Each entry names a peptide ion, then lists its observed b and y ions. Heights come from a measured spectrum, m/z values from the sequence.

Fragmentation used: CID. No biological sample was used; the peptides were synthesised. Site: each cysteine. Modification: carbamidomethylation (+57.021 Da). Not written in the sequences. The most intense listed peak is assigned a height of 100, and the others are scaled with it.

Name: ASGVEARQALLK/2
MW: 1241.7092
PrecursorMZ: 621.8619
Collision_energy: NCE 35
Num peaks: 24
216.098 2 b_3
260.197 17 y_2
315.166 3 b_4
373.281 8 y_3
400.261 3 y_7^2
435.725 10 b_9^2
444.318 7 y_4
464.782 6 y_8^2
492.267 12 b_10^2
514.317 2 y_9^2
515.246 1 b_6
542.827 35 y_10^2
548.809 6 b_11^2
572.377 9 y_5
586.343 17 y_11^2
671.347 7 b_7
728.478 8 y_6
799.406 36 b_8
870.443 29 b_9
928.557 20 y_8
983.527 100 b_10
1027.626 1 y_9
1084.647 3 y_10
1096.611 88 b_11

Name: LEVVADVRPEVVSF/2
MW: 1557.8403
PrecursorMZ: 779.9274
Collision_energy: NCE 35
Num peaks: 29
243.134 7 b_2
253.118 20 y_2
342.202 12 b_3
352.187 9 y_3
441.271 12 b_4
451.255 1 y_4
466.764 2 y_8^2
512.308 12 b_5
554.803 7 b_10^2
604.338 49 b_11^2
609.330 4 y_11^2
627.335 18 b_6
653.872 60 b_12^2
658.864 7 y_12^2
677.350 61 y_6
697.388 100 b_13^2
723.385 4 y_13^2
726.403 24 b_7
833.452 46 y_7
882.504 80 b_8
932.520 27 y_8
1047.547 30 y_9
1108.600 9 b_10
1118.584 32 y_10
1207.668 52 b_11
1217.652 15 y_11
1306.737 71 b_12
1316.721 6 y_12
1393.769 2 b_13

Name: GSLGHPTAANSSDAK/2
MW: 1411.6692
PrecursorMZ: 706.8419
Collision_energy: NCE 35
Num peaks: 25
218.150 4 y_2
452.225 35 b_5
481.233 1 y_10^2
507.241 2 y_5
540.757 6 b_12^2
549.278 6 b_6
578.273 5 y_12^2
598.271 1 b_13^2
621.284 3 y_6
634.815 5 y_13^2
650.326 2 b_7
678.331 1 y_14^2
692.321 4 y_7
721.363 2 b_8
763.358 4 y_8
792.400 2 b_9
864.406 4 y_9
906.443 3 b_10
961.458 100 y_10
993.475 1 b_11
1080.507 2 b_12
1098.517 3 y_11
1155.539 2 y_12
1195.534 15 b_13
1266.571 6 b_14

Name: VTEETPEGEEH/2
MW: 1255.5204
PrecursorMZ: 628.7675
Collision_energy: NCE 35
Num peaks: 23
201.123 4 b_2
285.119 3 y_2
330.166 2 b_3
349.143 9 y_6^2
399.667 4 y_7^2
414.162 4 y_3
459.209 15 b_4
464.188 2 y_8^2
471.183 9 y_4
528.709 22 y_9^2
560.256 40 b_5
579.233 38 y_10^2
600.226 15 y_5
657.309 5 b_6
697.279 100 y_6
786.352 7 b_7
798.326 36 y_7
843.373 5 b_8
927.369 21 y_8
972.416 3 b_9
1056.412 24 y_9
1101.458 4 b_10
1157.459 2 y_10